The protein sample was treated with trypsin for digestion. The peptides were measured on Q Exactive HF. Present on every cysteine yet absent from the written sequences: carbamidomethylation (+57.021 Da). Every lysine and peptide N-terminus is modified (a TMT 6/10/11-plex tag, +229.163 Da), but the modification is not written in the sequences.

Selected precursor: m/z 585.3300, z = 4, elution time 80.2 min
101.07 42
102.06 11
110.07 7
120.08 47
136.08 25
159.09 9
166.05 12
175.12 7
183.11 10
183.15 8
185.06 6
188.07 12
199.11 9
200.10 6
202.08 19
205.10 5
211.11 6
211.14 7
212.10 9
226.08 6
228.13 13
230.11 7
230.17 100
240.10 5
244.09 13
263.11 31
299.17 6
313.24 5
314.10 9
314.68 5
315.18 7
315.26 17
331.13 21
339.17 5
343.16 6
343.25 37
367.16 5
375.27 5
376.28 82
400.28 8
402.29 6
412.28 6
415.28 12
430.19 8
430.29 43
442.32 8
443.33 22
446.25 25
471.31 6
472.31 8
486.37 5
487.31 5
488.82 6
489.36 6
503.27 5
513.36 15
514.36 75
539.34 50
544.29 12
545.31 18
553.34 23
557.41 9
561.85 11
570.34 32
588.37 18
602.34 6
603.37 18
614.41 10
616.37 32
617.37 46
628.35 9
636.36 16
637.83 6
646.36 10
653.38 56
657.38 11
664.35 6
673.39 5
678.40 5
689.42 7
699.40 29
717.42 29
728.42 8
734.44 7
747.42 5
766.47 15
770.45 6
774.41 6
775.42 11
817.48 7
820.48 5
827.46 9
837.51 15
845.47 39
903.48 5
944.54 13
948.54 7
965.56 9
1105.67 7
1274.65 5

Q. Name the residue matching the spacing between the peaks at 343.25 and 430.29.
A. Subtraction gives 87.04, which matches the residue mass of serine (S) (87.03).

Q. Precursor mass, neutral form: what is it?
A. 2337.291 Da, from (m/z − 1.00728) × 4.

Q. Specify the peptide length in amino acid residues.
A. It has 16 residues.

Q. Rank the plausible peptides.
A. LSWTQVSNEVQALNYK (0.99)

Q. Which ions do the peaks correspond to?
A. y1 at 376.28, y2 at 539.34, y3 at 653.38, y4 at 766.47, y5 at 837.51, y6 at 965.56, y11 2+ at 747.42, b1 at 343.25, b2 at 430.29, b3 at 616.37, b4 at 717.42, b5 at 845.47, b6 at 944.54, b9 at 1274.65, y3-NH3 at 636.36, y5-NH3 at 820.48, y6-NH3 at 948.54, b2-H2O at 412.28, b4-H2O at 699.40, b5-H2O at 827.46, a1 at 315.26, a2 at 402.29, a3 at 588.37, a4 at 689.42, a5 at 817.48, VQA internal at 299.17, SNE internal at 331.13, NEV internal at 343.16, VSNE internal at 430.19, imm(Q) at 101.07, imm(E) at 102.06, imm(Y) at 136.08, imm(W) at 159.09, cleaved tag at 230.17

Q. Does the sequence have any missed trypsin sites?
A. None.

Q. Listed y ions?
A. y1, y2, y3, y4, y5, y6 and y11.